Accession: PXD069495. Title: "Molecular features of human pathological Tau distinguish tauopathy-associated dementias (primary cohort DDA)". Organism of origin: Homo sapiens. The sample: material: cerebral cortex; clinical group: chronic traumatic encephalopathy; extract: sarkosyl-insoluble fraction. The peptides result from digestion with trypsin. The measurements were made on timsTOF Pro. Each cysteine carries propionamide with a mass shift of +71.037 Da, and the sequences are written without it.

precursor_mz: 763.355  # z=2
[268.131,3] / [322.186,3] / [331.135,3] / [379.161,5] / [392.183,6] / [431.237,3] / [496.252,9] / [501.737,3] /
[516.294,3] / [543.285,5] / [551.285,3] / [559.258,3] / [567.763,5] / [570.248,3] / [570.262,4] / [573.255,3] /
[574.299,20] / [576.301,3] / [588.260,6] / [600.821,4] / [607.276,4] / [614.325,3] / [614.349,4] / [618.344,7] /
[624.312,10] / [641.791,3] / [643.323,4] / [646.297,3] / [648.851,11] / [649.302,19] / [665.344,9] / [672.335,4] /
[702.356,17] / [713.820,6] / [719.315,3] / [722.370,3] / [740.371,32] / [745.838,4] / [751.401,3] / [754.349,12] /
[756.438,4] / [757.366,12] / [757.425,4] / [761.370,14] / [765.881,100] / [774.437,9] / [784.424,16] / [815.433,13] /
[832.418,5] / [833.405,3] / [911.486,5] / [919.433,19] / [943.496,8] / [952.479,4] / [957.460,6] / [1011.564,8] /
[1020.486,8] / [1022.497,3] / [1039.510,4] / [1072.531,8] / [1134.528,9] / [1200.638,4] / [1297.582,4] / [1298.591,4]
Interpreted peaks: 322.186 y2 +FR, 496.252 y4 +SS, 624.312 y5 +Q, 761.370 y6 +H, 832.418 y7 +A, 919.433 y8 +S, 1020.486 y9 +T, 1134.528 y10 +N, 567.763 y10++, 1297.582 y11 +Y, 649.302 y11++, 713.820 y12++ +E, 392.183 b3 +VEY, 607.276 b5 +NT, 559.258 b10++, 501.737 y9-H2O++, 754.349 precursor-H2O++, 379.161 internal-YNT, 1298.591 y11 isotope
Assignment: VEYNTSAHQSSFR
Estimated confidence: confident
Alternative assignments: none in contention
PTMs: none
Formula: C65H96N20O23
Calculated mass: 1524.6957 Da
Cleavages seen: 11 of 12
Source protein: Intermembrane lipid transfer protein VPS13A (VPS13A, Q96RL7)
Taxon: Homo sapiens
Precursor neutral mass: 1524.695 Da